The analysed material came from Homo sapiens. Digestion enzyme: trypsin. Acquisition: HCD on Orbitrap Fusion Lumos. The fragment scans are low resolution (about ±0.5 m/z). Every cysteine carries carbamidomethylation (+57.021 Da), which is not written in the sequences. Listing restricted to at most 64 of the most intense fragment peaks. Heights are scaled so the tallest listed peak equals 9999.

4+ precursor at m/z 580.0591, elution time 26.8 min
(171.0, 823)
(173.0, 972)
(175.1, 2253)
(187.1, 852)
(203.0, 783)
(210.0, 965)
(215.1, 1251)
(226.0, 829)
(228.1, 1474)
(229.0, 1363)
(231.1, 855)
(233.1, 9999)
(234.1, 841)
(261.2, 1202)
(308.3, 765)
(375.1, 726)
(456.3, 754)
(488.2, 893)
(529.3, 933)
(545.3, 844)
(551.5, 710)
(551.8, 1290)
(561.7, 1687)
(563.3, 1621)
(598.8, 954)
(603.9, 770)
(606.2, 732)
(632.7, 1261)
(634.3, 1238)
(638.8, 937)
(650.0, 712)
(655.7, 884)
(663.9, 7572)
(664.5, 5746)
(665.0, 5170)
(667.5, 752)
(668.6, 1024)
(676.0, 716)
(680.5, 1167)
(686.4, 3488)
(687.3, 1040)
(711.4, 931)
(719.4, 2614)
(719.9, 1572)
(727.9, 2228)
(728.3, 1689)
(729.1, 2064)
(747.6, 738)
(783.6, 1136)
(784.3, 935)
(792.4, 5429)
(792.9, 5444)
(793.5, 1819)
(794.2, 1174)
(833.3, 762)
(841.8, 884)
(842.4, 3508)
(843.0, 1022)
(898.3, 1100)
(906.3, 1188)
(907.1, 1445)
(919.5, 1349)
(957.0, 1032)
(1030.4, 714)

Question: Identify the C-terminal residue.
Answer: Residue: arginine (R).

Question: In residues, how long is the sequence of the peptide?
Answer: 21 amino acid residues.

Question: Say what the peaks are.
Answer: 233.1 is a2 | 663.9 is y12++ | 792.4 is y14++ | 842.4 is y15++ or b16-H2O++ | 686.4 is y19+++ | 175.1 is y1 | 727.9 is y13++ | 551.8 is y10++ | 261.2 is b2 | 957.0 is y17++ | 488.2 is b5-H2O | 667.5 is y18+++

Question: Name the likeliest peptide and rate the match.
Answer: FLGSTEVEQPKGTEVVRDAVR 0.99